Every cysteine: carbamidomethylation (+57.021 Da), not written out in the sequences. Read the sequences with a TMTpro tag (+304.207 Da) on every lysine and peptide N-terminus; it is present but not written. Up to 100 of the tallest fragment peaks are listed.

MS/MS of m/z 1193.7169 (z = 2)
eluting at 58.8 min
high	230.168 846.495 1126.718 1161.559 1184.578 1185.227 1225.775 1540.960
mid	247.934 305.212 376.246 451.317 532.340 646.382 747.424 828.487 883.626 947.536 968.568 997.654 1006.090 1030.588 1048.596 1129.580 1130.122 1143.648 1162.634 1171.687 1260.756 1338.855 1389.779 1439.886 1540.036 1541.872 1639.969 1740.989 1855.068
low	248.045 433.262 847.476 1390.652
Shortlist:
- AGVNTVTTLVENKK, 99%
Modified residues: only the fixed ones
Monoisotopic mass: 2385.4413 Da
Precursor error: -9.2 ppm
Share of listed intensity explained: 67%
Observed mass: 2385.419 Da
Annotated peaks: cleaved tag = 305.212, b1 = 376.246, y1 = 451.317, b3 = 532.340, b4 = 646.382, b5 = 747.424, b6-H2O = 828.487, b6 = 846.495, y2 = 883.626, b7 = 947.536, b13^2 = 968.568, y3 = 997.654, y13^2 = 1006.090, b8-H2O = 1030.588, b8 = 1048.596, y4 = 1126.718, b9-H2O = 1143.648, prec-NH3^2 = 1185.227, y5 = 1225.775, b10 = 1260.756, y6 = 1338.855, b11 = 1389.779, y7 = 1439.886, y8 = 1540.960

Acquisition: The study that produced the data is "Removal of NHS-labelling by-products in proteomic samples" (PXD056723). Organisms in this study: Homo sapiens and Bos taurus. Experimental condition: strain: Expi293; material: cell line tryptic peptides; treatment: Tris quench. The protease here was trypsin. Instrument: Orbitrap Ascend; fragmentation: HCD.